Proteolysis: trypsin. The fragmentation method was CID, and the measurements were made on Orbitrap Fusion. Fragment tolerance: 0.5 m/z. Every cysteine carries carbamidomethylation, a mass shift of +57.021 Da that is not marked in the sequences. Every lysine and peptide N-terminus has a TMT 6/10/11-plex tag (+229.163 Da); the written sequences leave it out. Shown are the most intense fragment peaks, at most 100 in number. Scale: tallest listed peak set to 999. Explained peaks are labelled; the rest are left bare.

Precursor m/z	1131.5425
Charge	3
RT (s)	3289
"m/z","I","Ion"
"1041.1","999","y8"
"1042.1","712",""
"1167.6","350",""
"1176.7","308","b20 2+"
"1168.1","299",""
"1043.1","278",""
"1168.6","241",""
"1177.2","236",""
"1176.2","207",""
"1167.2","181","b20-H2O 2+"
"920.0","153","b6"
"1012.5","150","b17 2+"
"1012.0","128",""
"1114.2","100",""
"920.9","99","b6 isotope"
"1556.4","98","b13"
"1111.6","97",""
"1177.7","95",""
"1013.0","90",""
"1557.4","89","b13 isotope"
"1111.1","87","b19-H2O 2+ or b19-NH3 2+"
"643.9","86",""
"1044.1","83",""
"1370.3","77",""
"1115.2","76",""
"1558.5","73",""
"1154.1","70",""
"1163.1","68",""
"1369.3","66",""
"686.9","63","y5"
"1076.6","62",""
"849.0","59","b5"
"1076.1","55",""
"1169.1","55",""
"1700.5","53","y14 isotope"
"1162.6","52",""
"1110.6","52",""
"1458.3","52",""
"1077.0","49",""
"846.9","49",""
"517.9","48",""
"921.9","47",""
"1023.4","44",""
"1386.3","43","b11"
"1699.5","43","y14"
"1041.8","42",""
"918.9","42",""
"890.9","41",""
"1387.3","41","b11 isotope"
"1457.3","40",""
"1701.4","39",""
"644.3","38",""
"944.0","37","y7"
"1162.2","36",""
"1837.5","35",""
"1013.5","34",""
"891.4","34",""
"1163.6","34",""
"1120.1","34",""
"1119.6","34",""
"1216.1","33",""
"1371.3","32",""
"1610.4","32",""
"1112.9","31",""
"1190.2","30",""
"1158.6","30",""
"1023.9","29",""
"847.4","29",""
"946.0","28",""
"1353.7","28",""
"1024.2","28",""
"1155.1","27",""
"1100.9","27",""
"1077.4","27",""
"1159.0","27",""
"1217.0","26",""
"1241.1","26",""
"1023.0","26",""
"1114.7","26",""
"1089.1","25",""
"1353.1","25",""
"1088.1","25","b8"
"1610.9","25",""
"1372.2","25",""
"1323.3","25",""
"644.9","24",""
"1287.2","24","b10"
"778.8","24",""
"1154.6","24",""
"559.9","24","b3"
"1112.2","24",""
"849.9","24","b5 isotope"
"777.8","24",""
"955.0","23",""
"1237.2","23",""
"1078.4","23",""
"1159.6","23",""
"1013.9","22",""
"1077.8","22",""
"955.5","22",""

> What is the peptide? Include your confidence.
  CAVCEAPAQAVAVHSQDQSIPPCPQTWR [very high]

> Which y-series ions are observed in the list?
y5, y7, y8 and y14.